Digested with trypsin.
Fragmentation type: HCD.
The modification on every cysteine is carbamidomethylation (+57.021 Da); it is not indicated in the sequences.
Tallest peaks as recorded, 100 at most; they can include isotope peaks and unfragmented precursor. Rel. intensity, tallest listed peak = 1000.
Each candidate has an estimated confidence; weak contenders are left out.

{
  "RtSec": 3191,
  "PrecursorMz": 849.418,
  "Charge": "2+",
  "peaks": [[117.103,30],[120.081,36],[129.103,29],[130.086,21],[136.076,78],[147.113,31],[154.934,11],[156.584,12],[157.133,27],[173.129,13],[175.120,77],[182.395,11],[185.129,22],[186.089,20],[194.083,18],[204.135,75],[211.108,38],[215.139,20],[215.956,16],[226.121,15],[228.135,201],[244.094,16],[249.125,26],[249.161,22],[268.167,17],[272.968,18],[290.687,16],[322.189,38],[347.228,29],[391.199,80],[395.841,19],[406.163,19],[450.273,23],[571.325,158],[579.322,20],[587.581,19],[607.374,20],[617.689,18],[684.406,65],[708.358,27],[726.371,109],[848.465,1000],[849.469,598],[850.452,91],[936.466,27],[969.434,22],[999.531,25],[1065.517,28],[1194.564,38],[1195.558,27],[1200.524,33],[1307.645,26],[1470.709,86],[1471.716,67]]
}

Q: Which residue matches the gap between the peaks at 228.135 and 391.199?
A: The difference is 163.064, which corresponds to tyrosine (Y), residue mass 163.063.

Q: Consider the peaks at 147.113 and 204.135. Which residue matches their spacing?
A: It works out to 57.022, which fits glycine (G) (residue mass 57.021).

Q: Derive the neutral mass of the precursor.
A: 1696.821 Da, from (m/z − 1.00728) × 2.

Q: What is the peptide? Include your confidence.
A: {"VQYLEQ(+0.98)EVEEFVGK": 0.99}

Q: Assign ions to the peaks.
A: b2 228.135, y12 1470.709, b3 391.199, imm Y 136.076, y2 204.135, y12 13C 1471.716, y10 1194.564, b2-NH3 211.108, imm F 120.081, y1 147.113, y1-H2O 129.103, y9 1065.517, y10 13C 1195.558, y8 936.466, y6 708.358, y11 1307.645, y4 450.273, y1-NH3 130.086, y5 579.322, int(EEF) 406.163

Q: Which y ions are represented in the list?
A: y1, y2, y4, y5, y6, y8, y9, y10, y11 and y12.

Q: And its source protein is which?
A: BAG family molecular chaperone regulator 4 (BAG4, O95429), residues 390 to 403.